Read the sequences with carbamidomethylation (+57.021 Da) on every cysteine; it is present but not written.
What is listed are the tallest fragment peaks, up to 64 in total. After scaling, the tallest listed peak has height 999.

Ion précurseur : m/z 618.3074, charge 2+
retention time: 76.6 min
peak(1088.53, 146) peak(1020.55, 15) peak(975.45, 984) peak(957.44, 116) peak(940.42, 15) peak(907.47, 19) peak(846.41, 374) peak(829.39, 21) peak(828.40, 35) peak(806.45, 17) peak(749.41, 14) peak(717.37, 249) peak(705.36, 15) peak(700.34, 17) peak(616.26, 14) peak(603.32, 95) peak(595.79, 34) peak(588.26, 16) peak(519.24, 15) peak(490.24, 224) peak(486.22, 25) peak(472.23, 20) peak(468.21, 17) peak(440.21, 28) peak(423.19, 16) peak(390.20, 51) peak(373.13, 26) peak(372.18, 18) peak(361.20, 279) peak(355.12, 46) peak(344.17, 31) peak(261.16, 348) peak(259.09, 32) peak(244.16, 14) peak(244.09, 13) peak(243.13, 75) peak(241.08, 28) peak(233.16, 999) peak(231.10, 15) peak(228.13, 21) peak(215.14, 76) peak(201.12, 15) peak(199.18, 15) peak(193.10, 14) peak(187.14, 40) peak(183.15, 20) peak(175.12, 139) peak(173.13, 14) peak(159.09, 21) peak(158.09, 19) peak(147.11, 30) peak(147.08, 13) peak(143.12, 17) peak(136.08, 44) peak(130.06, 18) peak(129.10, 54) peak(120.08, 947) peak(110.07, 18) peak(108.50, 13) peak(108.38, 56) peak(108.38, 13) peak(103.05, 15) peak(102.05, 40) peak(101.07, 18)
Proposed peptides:
1) FLEENIEWR (prob. 99%)
PTMs: none
Chemical formula: C57H82N14O17
Explained intensity: 89%
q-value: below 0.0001
Measured neutral mass: 1234.600 Da
Order not fixed by the main ion series: none
Identified fragments:
peak(1088.53, 146) [y8] peak(1020.55, 15) [unassigned] peak(975.45, 984) [y7] peak(957.44, 116) [y7-H2O] peak(940.42, 15) [unassigned] peak(907.47, 19) [unassigned] peak(846.41, 374) [y6] peak(829.39, 21) [unassigned] peak(828.40, 35) [y6-H2O] peak(806.45, 17) [unassigned] peak(749.41, 14) [unassigned] peak(717.37, 249) [y5] peak(705.36, 15) [unassigned] peak(700.34, 17) [y5-NH3] peak(616.26, 14) [b5-NH3] peak(603.32, 95) [y4] peak(595.79, 34) [unassigned] peak(588.26, 16) [unassigned] peak(519.24, 15) [b4] peak(490.24, 224) [y3] peak(486.22, 25) [internal LEEN] peak(472.23, 20) [y3-H2O] peak(468.21, 17) [unassigned] peak(440.21, 28) [unassigned] peak(423.19, 16) [unassigned] peak(390.20, 51) [b3] peak(373.13, 26) [internal EEN] peak(372.18, 18) [unassigned] peak(361.20, 279) [y2] peak(355.12, 46) [internal EEN-H2O] peak(344.17, 31) [y2-NH3] peak(261.16, 348) [b2] peak(259.09, 32) [internal EE] peak(244.16, 14) [unassigned] peak(244.09, 13) [internal EN] peak(243.13, 75) [internal LE] peak(241.08, 28) [internal EE-H2O] peak(233.16, 999) [a2] peak(231.10, 15) [internal EE-CO] peak(228.13, 21) [internal NI] peak(215.14, 76) [internal LE-CO] peak(201.12, 15) [unassigned] peak(199.18, 15) [unassigned] peak(193.10, 14) [unassigned] peak(187.14, 40) [unassigned] peak(183.15, 20) [unassigned] peak(175.12, 139) [y1] peak(173.13, 14) [unassigned] peak(159.09, 21) [W immonium] peak(158.09, 19) [y1-NH3] peak(147.11, 30) [unassigned] peak(147.08, 13) [unassigned] peak(143.12, 17) [unassigned] peak(136.08, 44) [unassigned] peak(130.06, 18) [unassigned] peak(129.10, 54) [unassigned] peak(120.08, 947) [F immonium] peak(110.07, 18) [unassigned] peak(108.50, 13) [unassigned] peak(108.38, 56) [unassigned] peak(108.38, 13) [unassigned] peak(103.05, 15) [unassigned] peak(102.05, 40) [E immonium] peak(101.07, 18) [unassigned]

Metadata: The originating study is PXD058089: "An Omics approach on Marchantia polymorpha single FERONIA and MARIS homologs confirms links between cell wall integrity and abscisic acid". Taxonomy: Marchantia polymorpha. The sample: run type: fraction series; material: thallus with rhizoids; pooled conditions: Tak-1, Tak-2, Mpfer-1, Mpmri-1; extract: strong cation exchange fractionation; fraction: SCX fraction 8. enzyme=trypsin. The peptide ions were fragmented by HCD; the mass spectrometer was Q Exactive Plus.